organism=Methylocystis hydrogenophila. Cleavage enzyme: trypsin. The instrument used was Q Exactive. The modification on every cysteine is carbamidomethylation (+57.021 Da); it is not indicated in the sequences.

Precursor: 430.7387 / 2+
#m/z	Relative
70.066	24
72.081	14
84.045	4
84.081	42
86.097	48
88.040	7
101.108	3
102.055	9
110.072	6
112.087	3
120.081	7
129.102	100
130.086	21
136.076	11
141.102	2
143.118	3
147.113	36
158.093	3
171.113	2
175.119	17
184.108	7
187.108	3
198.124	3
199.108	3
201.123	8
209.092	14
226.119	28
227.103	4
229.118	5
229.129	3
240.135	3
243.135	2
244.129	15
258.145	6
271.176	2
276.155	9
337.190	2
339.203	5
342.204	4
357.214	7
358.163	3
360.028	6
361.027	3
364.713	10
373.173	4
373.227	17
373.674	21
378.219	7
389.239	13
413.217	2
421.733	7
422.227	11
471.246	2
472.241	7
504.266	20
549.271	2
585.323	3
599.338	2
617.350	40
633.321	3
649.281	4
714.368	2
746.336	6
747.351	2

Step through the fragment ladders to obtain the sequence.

For precursor m/z 430.7387 and charge 2+: neutral mass 859.463 Da.

y ladder, starting at 19.018 for water plus a proton, read from the C-terminus:
y1 147.113: +128.095 = K
y2 276.155: +129.042 = E
y3 389.239: +113.084 = L/I
y4 504.266: +115.027 = D
y5 617.350: +113.084 = L/I
The whole peptide (MH+) lies 243.12 above the last y ion, matching a gap consistent with D + K, or G + W, or R + S

Reading from the N-terminal end, the b series starts at a proton (1.007):
b2 244.129: +243.122 = a gap consistent with D + K, or R + S
b3 357.214: +113.085 = L/I
b4 472.241: +115.027 = D
b5 585.323: +113.082 = L/I
b6 714.368: +129.045 = E
From the final b ion to the full peptide (MH+, water subtracted): 128.09 = K

Result: (243.122 Da)LDLEK, incomplete where a mass is shown. Each L may be isoleucine.

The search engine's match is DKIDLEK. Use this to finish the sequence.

243.122: DK, 243.122 by calculation
Calculated mass 859.465 Da; observed 859.463 Da.

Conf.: 99%
Fragment matches:
| m/z | ion |
|---|---|
| 84.045 | immonium E-H2O |
| 84.081 | immonium K-NH3 |
| 86.097 | immonium L/I |
| 88.040 | a1 |
| 101.108 | immonium K |
| 102.055 | immonium E |
| 129.102 | y1-H2O |
| 130.086 | y1-NH3 |
| 147.113 | y1 |
| 201.123 | int(ID-CO) |
| 226.119 | b2-H2O |
| 227.103 | b2-NH3 |
| 229.118 | int(ID) |
| 243.135 | int(LE) |
| 244.129 | b2 |
| 258.145 | y2-H2O |
| 276.155 | y2 |
| 339.203 | b3-H2O |
| 342.204 | int(IDL) |
| 357.214 | b3 |
| 358.163 | int(DLE) |
| 364.713 | y6-NH3++ |
| 373.227 | y6++ |
| 389.239 | y3 |
| 421.733 | precursor-H2O++ |
| 422.227 | precursor-NH3++ |
| 471.246 | int(IDLE) |
| 472.241 | b4 |
| 504.266 | y4 |
| 585.323 | b5 |
| 599.338 | y5-H2O |
| 617.350 | y5 |
| 714.368 | b6 |